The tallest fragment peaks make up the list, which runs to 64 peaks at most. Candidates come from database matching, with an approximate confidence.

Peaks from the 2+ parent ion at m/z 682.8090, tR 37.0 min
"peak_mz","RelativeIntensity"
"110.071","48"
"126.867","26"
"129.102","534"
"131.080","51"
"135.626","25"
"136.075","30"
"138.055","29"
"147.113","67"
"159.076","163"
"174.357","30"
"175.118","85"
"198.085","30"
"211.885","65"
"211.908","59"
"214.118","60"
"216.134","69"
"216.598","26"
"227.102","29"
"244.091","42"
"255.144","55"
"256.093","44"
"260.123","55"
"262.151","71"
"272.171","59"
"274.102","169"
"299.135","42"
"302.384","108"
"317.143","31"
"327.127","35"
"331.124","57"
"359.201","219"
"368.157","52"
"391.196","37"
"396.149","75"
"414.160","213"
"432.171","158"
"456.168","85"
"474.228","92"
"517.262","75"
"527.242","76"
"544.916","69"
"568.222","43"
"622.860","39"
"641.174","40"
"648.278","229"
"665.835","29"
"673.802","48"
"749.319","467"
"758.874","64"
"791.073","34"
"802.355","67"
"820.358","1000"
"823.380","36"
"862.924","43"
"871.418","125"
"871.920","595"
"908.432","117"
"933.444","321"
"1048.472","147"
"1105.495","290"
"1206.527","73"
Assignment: TGTGDIATC(+71.04)DSPR
Confidence: 0.90
Mods: propionamide on C9
Formula: C53H89N17O23S
Theoretical neutral mass: 1363.6038 Da
Precursor mass error: -0.3 ppm
Explained intensity: 59%
Bonds covered: 11 of 12
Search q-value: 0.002
Protein match: Rho guanine nucleotide exchange factor 12 (Arhgef12, Q8R4H2)
Protein positions: 1317-1329
Taxon: Mus musculus
Observed mass: 1363.603 Da
Residues whose order the peaks leave open: T1-G2
Peaks accounted for: 131.080 a2, 159.076 b2, 175.118 y1, 255.144 y2-NH3, 256.093 int TGD-H2O, 260.123 b3, 272.171 y2, 274.102 int TGD, 299.135 b4-H2O, 317.143 b4, 331.124 int GTGD, 359.201 y3, 414.160 b5-H2O, 432.171 b5, 474.228 y4, 527.242 b6-H2O, 648.278 y5, 673.802 precursor-H2O 2+, 749.319 y6, 802.355 y7-H2O, 820.358 y7, 933.444 y8, 1048.472 y9, 1105.495 y10, 1206.527 y11

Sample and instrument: Organisms in this study: Mus musculus and Rattus norvegicus. Recorded for this sample: material: brain membrane fraction; treatment: none (input membranes); method: Q Exactive HF-X, HCD top25. Proteins were digested with trypsin. Method used for fragmentation: HCD.